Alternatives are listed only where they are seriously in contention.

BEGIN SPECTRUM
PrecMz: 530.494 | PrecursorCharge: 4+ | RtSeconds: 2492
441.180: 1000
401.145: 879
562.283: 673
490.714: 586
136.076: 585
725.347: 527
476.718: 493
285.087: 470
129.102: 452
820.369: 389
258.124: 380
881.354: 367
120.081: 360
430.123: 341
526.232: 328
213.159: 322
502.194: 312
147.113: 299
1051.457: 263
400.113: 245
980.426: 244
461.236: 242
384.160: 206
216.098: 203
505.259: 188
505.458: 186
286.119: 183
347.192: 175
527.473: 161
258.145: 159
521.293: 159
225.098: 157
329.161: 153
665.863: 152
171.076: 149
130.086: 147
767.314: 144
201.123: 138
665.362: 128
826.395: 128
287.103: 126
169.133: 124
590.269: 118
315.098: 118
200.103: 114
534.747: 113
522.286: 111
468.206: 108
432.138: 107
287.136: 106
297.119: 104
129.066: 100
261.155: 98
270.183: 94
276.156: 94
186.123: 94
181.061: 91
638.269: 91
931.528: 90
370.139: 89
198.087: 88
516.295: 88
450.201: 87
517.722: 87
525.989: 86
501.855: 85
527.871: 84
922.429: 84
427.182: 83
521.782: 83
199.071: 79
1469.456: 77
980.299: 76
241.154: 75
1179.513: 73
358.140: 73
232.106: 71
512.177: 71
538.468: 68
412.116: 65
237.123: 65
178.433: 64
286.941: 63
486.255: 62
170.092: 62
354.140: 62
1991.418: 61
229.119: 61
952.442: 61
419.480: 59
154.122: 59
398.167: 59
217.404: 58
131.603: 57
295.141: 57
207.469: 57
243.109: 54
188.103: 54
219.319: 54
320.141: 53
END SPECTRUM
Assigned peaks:
* 120.081 = F immonium
* 129.102 = y1-H2O
* 130.086 = y1-NH3
* 136.076 = Y immonium
* 147.113 = y1
* 188.103 = internal NT-CO
* 198.087 = internal NT-H2O
* 200.103 = internal AQ
* 216.098 = internal NT
* 225.098 = b2
* 243.109 = internal QN
* 258.145 = y2-H2O
* 276.156 = y2
* 287.136 = internal TNA
* 347.192 = y3
* 354.140 = b3
* 384.160 = b6++
* 441.180 = b7++
* 450.201 = internal YTNA
* 461.236 = y4
* 490.714 = b8++
* 517.722 = b9-NH3++
* 525.989 = precursor-H2O++++
* 526.232 = b9++
* 534.747 = y9++
* 562.283 = y5
* 590.269 = b10++
* 638.269 = b5
* 725.347 = y6
* 767.314 = b6
* 826.395 = y7
* 881.354 = b7
* 922.429 = y8-H2O
* 980.426 = b8
* 1051.457 = b9
* 1179.513 = b10
Proposed peptide: SHEHFENVAQNTYTNAEK
Estimated confidence: confident
Modifications: none | Formula: C90H131N27O33 | Calculated mass: 2117.9403 Da | Explained intensity: 49% | Bonds covered: 15 of 17 | Species: Trichoplusia ni | Neutral mass: 2117.947 Da

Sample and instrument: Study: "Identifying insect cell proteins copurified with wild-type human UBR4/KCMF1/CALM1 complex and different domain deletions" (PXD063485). Species of origin: Trichoplusia ni. Experimental condition: strain: High Five cells; material: purified recombinant human UBR4/KCMF1/CALM1 complex with copurified insect proteins; extract: HisTrap affinity and size-exclusion purification. Proteins were cut into peptides with trypsin. The mass spectrometer used was Orbitrap Exploris 480, with HCD as the fragmentation method.